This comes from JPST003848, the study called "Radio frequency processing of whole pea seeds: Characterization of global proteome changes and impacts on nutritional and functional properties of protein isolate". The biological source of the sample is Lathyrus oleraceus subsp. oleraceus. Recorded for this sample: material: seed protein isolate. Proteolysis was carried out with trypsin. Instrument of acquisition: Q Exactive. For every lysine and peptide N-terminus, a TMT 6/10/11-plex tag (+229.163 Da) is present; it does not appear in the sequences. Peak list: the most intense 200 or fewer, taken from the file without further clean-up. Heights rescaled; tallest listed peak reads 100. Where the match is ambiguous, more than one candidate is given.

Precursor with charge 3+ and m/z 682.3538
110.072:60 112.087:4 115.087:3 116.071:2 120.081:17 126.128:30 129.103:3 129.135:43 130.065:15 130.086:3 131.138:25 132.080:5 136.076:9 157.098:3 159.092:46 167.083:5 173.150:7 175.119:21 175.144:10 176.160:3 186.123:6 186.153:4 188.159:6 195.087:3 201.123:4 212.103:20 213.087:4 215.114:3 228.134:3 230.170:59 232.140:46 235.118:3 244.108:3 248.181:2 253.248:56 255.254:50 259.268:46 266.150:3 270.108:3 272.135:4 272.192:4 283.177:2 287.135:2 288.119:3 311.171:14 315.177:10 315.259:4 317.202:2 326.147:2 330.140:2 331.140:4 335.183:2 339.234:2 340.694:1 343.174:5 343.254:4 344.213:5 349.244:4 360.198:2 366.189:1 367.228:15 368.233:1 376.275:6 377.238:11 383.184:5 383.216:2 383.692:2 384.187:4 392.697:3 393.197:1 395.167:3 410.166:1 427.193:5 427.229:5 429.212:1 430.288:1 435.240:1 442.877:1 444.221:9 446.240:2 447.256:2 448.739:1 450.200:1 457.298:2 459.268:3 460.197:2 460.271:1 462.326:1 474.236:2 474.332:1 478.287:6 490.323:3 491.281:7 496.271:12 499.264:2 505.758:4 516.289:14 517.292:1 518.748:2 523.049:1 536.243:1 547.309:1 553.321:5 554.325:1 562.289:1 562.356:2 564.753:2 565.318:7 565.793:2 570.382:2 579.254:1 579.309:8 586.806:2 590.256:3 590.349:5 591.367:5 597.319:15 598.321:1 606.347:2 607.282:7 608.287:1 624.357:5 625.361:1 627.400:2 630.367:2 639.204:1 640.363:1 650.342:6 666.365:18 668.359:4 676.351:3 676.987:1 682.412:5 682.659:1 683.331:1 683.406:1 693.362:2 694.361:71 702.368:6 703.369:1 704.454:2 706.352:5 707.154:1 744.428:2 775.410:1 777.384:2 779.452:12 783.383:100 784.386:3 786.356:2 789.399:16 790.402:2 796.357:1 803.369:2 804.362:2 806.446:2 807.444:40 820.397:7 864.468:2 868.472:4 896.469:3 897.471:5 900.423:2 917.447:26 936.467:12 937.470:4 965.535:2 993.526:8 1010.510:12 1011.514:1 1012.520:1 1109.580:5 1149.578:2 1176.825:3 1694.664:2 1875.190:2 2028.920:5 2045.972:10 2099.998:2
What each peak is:
y1	175.119
y3	360.198
y4	459.268
y5	516.289
y6	702.368
y7	789.399
y8	936.467
y10	1149.578
b1	367.228
b2	496.271
b3	597.319
b4	668.359
b5	783.383
b6	896.469
b6^2	448.739
b7	1010.510
b7^2	505.758
b8	1109.580
y2-NH3	272.135
y3-NH3	343.174
y5-NH3	499.264
b3-H2O	579.309
b4-H2O	650.342
a1	339.234
a4	640.363
a6	868.472
precursor-H2O^3	676.351
GVA internal	228.134
TAD-H2O internal	270.108
TAD internal	288.119
SWG internal	331.140
H immonium	110.072
R-NH3 immonium	112.087
F immonium	120.081
W immonium	159.092
tag ion	230.170
reporter ion	126.128
reporter ion	129.135
reporter ion	131.138
b1 M+1	368.233
y4 M+1	460.271
y5 M+1	517.292
b3 M+1	598.321
y6 M+1	703.369
b5 M+1	784.386
y7 M+1	790.402
y8 M+1	937.470
b7 M+1	1011.514
b7 M+2	1012.520
Shortlist:
  HETADINVFSWGVANR - confident
Precursor error: +3.2 ppm; Matched intensity: 43%; Bonds covered: 14 of 15; Neutral mass: 2044.040 Da; Residues the ladder does not order: A14-N15